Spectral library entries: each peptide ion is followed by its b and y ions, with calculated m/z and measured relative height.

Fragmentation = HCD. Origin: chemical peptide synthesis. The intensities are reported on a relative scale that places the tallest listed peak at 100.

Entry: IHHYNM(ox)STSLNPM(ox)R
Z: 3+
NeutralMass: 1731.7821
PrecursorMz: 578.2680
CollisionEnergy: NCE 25
mass_to_charge: [175.119,210.107,251.150,267.129,333.161,388.209,406.679,417.711,419.207,450.195,500.719,533.250,544.235,551.273,591.766,600.777,646.334,657.798,665.315,733.366,741.827,810.356,812.351,834.414,899.383,921.446,1000.431,1087.463]
relInt: [9,18,32,10,26,19,77,4,94,43,43,100,40,16,18,21,47,35,17,100,16,10,13,35,11,27,7,16]
ann: ["y(1)","y(3)++","b(2)","y(4)++","b(5)++","b(3)","b(6)++","y(7)++","y(3)","b(7)++","b(8)++","y(4)","b(9)++","b(4)","y(10)++","b(10)++","y(5)","b(11)++","b(5)","y(6)","y(12)++","y(13)++","b(6)","y(7)","b(7)","y(8)","b(8)","b(9)"]

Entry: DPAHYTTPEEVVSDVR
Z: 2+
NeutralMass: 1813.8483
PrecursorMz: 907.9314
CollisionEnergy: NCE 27
mass_to_charge: [175.119,274.187,284.124,421.183,476.246,584.246,674.383,685.294,766.373,786.342,801.892,803.426,850.418,1029.521,1130.569,1141.480,1231.616,1240.548,1394.680,1426.649,1531.739,1541.675,1602.776]
relInt: [3,29,2,19,4,20,3,7,51,7,9,2,100,46,19,2,41,2,44,4,5,9,2]
ann: ["y(1)","y(2)","b(3)","b(4)","y(4)","b(5)","y(6)","b(6)","y(13)++","b(7)","y(14)++","y(7)","y(15)++","y(9)","y(10)","b(10)","y(11)","b(11)","y(12)","b(13)","y(13)","b(14)","y(14)"]

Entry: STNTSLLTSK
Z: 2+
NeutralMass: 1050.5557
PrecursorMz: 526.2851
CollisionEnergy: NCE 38
mass_to_charge: [147.113,189.087,234.145,303.130,335.193,404.178,448.277,561.361,648.393,749.440,863.483]
relInt: [71,54,58,18,100,4,68,42,56,46,40]
ann: ["y(1)","b(2)","y(2)","b(3)","y(3)","b(4)","y(4)","y(5)","y(6)","y(7)","y(8)"]

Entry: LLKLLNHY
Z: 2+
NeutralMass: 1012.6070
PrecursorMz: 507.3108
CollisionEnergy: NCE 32
mass_to_charge: [182.081,227.175,319.140,355.270,394.227,433.183,450.769,468.354,546.267,659.351,787.446,900.530]
relInt: [52,100,43,12,59,24,24,19,44,69,76,14]
ann: ["y(1)","b(2)","y(2)","b(3)","y(6)++","y(3)","y(7)++","b(4)","y(4)","y(5)","y(6)","y(7)"]

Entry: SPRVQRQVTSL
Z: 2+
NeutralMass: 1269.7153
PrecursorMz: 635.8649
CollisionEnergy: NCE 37
mass_to_charge: [132.102,185.092,219.134,320.182,341.193,362.714,426.744,543.823,547.309,568.320,570.318,592.349,831.468,930.537]
relInt: [36,18,100,36,18,100,18,27,18,27,27,27,45,100]
ann: ["y(1)","b(2)","y(2)","y(3)","b(3)","b(6)++","b(7)++","y(9)++","y(5)","b(5)","b(10)++","y(10)++","y(7)","y(8)"]